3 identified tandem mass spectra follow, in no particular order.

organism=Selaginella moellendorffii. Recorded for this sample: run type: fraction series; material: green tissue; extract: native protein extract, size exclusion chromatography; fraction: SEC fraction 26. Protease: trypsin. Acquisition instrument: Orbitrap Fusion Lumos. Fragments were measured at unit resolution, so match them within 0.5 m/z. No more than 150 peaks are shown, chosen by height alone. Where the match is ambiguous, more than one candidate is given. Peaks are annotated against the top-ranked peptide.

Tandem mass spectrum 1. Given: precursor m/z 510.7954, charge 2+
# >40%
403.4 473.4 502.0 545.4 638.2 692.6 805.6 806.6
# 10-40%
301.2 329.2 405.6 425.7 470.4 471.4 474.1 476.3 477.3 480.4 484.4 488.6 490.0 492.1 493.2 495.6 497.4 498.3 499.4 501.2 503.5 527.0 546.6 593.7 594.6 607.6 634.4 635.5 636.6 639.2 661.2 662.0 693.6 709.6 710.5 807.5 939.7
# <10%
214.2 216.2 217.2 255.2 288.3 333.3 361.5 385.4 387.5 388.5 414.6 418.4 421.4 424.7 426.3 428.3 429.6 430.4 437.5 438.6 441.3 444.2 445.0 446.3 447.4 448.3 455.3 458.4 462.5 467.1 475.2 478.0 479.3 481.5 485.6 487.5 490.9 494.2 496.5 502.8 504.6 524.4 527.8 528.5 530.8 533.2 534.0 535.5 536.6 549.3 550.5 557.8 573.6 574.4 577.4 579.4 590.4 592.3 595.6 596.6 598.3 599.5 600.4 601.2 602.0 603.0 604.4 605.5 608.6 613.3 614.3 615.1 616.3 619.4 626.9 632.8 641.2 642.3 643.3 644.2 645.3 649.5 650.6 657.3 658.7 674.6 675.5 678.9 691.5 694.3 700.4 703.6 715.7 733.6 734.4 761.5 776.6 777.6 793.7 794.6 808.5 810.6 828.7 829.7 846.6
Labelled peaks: y2 +LR 288.3 | y5 +GTV 545.4 | y6 +F 692.6 | y7 +I 805.6 | y7^2 403.4 | b3 +SGA 216.2 | b4 +I 329.2 | b5 +F 476.3 | b7 +GT 634.4 | b8 +V 733.6 | b9 +L 846.6 | y4-H2O 470.4 | a4 301.2 | parent-H2O^2 502.0 | y5 13C 546.6 | y6 13C 693.6 | b8 13C 734.4
Leading candidate: SGAIFGTVLR
Confidence: very strong
Molecular formula: C46H77N13O13; Error: -0.1 ppm; Precursor neutral mass: 1019.576 Da

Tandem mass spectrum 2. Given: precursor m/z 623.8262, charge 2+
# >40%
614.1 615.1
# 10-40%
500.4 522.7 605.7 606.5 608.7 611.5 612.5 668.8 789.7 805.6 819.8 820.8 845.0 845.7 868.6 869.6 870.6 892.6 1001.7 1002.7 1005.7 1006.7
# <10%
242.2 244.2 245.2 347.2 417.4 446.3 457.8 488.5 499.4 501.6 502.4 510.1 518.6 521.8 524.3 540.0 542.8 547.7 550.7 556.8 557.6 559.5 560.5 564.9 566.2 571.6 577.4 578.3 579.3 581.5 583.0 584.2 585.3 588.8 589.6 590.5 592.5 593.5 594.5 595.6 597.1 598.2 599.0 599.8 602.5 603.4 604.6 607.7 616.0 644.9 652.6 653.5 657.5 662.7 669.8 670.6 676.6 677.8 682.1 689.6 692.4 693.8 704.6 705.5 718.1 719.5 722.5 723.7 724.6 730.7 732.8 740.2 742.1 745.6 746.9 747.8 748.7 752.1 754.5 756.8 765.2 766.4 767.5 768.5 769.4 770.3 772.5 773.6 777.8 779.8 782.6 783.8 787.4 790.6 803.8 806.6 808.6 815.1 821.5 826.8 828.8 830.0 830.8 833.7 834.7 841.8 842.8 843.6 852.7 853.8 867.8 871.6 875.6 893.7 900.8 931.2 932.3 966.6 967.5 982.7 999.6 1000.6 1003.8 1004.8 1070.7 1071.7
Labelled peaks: y3 +DGR 347.2 | y4 +V 446.3 | y5 +M 577.4 | y7 +EV 805.6 | y8 +S 892.6 | y9 +L 1005.7 | b2 +LQ 242.2 | b5 +LSE 571.6 | b6-H2O 652.6 | y5 13C 578.3 | y7 13C 806.6 | y8 13C 893.7 | y9 13C 1006.7
Leading candidate: LQLSEVMVDGR
Confidence: strong
Molecular formula: C52H91N15O18S; Error: -0.7 ppm; Precursor neutral mass: 1245.638 Da

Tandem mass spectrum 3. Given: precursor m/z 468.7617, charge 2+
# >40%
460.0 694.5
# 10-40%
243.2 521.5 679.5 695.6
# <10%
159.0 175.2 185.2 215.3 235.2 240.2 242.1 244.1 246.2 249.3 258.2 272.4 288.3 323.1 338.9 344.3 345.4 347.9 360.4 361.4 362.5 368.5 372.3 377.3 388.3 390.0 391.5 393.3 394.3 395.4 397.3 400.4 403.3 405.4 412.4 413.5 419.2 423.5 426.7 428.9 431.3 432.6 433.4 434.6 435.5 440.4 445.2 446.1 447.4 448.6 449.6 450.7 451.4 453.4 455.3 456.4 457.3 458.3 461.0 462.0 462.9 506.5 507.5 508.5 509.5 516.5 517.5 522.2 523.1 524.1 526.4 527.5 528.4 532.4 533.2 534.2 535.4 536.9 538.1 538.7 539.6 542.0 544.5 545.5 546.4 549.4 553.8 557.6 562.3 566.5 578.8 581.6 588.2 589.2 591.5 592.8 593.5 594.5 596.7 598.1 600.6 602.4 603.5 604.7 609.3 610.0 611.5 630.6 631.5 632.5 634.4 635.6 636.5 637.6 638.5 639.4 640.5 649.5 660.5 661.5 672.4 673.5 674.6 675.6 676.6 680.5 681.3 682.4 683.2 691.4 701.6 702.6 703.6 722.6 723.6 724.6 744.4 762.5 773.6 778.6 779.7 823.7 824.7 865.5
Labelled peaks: y3 +FAR 393.3 | y4 +I 506.5 | y5 +S 593.5 | y6 +T 694.5 | b2 +LE 243.2 | b3 +T 344.3 | b5 +SI 544.5 | b5-H2O 526.4 | a2 215.3 | parent-H2O^2 460.0 | y3 13C 394.3 | y4 13C 507.5 | b5 13C 545.5 | y5 13C 594.5 | y6 13C 695.6
Leading candidate: LETSIFAR
Confidence: very strong
Molecular formula: C42H69N11O13; Error: +1.3 ppm; Precursor neutral mass: 935.509 Da